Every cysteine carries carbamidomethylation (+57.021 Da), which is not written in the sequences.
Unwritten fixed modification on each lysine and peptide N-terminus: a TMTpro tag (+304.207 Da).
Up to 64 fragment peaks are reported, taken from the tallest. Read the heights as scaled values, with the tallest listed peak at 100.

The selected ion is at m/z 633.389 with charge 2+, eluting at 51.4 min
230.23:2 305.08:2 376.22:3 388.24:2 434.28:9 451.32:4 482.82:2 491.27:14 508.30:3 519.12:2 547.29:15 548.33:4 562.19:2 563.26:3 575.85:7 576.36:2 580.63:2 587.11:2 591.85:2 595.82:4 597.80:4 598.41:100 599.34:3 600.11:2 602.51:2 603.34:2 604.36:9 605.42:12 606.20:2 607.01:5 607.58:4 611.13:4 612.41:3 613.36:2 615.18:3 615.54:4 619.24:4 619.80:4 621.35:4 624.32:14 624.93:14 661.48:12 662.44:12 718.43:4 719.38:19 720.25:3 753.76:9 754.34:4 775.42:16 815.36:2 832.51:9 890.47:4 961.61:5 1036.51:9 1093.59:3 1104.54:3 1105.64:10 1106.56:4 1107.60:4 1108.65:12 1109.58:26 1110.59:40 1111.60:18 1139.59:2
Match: ADLGPGK
Confidence: confident
Modifications: only the fixed ones | Molecular formula: C44[13C]14H98N10[15N]4O16 | Calculated monoisotopic mass: 1264.7636 Da | Share of listed intensity explained: 23% | Backbone bonds with an ion: 6 of 6 | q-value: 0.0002 | Neutral mass: 1264.763 Da | Order taken from the database: none
Marked peaks: 376.22 [b1] | 434.28 [y1-NH3] | 451.32 [y1] | 491.27 [b2] | 508.30 [y2] | 576.36 [a3] | 604.36 [b3] | 605.42 [y3] | 624.32 [prec-H2O^2] | 661.48 [b4] | 662.44 [y4] | 775.42 [y5] | 815.36 [b6] | 890.47 [y6]

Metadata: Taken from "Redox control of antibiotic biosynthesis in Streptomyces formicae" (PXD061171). The sample was taken from Streptomyces formicae. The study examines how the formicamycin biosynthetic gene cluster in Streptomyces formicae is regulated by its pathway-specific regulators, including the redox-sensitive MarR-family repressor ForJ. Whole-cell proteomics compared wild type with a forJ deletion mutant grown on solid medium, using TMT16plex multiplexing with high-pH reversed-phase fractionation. Recorded for this sample: material: whole-cell biomass; medium: SFM agar; time: 5 days growth. For digestion, trypsin was used. The instrument was Orbitrap Eclipse, and the fragmentation method was CID. Fragment masses are of low resolution, good to about 0.5 m/z.